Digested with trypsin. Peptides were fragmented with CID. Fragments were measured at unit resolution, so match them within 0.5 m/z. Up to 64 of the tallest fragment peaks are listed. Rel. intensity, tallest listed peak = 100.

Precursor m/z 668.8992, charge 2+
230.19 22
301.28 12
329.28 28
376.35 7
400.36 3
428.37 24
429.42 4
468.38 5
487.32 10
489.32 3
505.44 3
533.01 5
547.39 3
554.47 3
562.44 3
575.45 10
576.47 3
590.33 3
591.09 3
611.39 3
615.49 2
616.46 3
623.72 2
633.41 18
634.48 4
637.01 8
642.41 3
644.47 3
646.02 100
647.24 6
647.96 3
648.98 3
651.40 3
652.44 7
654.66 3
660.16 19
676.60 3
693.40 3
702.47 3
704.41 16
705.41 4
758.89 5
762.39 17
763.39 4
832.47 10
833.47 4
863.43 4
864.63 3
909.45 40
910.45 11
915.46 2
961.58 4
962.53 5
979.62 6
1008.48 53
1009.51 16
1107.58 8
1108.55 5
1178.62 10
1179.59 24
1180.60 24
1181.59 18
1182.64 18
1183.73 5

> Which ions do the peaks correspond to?
376.35 -> y1 | 505.44 -> y2 | 633.41 -> y3 | 762.39 -> y4 | 909.45 -> y5 | 1008.48 -> y6 | 329.28 -> b1 | 428.37 -> b2 | 575.45 -> b3 | 704.41 -> b4 | 832.47 -> b5 | 961.58 -> b6 | 487.32 -> y2-H2O | 616.46 -> y3-NH3 | 301.28 -> a1 | 400.36 -> a2 | 547.39 -> a3 | 660.16 -> p-H2O(2+) | 429.42 -> b2 13C | 576.47 -> b3 13C | 634.48 -> y3 13C | 705.41 -> b4 13C | 763.39 -> y4 13C | 833.47 -> b5 13C | 910.45 -> y5 13C | 1009.51 -> y6 13C

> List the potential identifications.
[TMT6plex]-VVFEQT[Formyl]K[TMT6plex]
Match probability: 90%

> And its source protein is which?
Triosephosphate isomerase (TPI1, P60174), residues 143 to 149.

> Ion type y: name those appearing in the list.
y1, y2, y3, y4, y5 and y6.

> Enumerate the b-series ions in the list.
b1, b2, b3, b4, b5 and b6.

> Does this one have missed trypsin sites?
There are none.